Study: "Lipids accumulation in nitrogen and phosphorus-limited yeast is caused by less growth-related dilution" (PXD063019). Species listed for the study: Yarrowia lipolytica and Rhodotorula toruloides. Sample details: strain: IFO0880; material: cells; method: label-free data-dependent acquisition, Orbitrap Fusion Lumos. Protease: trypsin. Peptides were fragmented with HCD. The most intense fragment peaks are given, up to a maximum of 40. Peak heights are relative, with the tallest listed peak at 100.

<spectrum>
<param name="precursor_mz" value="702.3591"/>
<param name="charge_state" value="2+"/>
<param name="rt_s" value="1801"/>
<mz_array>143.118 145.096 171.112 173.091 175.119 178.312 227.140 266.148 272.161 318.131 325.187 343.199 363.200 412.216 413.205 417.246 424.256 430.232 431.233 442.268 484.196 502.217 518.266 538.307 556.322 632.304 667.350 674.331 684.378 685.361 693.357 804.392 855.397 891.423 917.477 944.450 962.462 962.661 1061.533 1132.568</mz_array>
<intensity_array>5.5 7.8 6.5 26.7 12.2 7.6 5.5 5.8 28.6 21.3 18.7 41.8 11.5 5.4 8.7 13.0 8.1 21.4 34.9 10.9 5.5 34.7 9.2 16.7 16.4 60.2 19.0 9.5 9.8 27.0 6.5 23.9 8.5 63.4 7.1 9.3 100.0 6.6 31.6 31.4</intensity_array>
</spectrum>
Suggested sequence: TAVAVASTAPGDTSR
Confidence: 99%
Modified residues: none; Theoretical neutral mass: 1402.7052 Da; Error: -1.1 ppm; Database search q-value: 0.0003; Precursor neutral mass: 1402.704 Da; Specificity: one end was not made by the enzyme; Order taken from the database: T1-A2, T8-A9, P10-D12, T13-S14
Matched peaks: 175.12 [y1] | 363.20 [y3] | 632.30 [y6] | 804.39 [y8] | 891.42 [y9] | 962.46 [y10] | 1061.53 [y11] | 1132.57 [y12] | 173.09 [b2] | 272.16 [b3] | 343.20 [b4] | 442.27 [b5] | 944.45 [y10-H2O] | 325.19 [b4-H2O] | 424.26 [b5-H2O] | 145.10 [a2] | 693.36 [precursor-H2O²⁺] | 143.12 [int. AV-CO] | 171.11 [int. AV]